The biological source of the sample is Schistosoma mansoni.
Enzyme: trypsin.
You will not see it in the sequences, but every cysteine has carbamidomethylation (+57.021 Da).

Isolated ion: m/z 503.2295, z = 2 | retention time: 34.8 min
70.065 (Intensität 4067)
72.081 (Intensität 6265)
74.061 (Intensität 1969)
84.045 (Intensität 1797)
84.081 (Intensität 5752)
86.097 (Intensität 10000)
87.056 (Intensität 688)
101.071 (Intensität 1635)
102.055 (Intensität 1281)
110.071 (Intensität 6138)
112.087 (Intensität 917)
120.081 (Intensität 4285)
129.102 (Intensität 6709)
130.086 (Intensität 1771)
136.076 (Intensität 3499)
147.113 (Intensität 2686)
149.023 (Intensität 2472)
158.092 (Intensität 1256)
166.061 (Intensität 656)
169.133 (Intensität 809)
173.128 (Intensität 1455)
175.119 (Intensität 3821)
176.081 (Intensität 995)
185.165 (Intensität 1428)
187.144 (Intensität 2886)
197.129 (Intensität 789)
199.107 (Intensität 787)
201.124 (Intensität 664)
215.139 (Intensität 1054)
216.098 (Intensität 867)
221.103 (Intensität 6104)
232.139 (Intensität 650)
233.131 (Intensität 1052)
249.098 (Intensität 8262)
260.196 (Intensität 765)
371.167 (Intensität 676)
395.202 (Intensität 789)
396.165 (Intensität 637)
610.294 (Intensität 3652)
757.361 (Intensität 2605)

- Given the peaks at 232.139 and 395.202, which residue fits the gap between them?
  Spacing 163.063 -> tyrosine (Y), residue mass 163.063.

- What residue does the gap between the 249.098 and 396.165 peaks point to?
  Gap: 147.067 | Match: phenylalanine (F) | Residue mass: 147.068

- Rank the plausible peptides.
  (-17.03)-QHFSQYGR 0.99

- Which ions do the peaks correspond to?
  249.098: b2
110.071: imm(H)
221.103: a2
120.081: imm(F)
175.119: y1
610.294: y5
136.076: imm(Y)
757.361: y6
84.045: a1
101.071: imm(Q)
158.092: y1-NH3
112.087: imm(R-NH3)
216.098: int. SQ
395.202: y3
232.139: y2
396.165: b3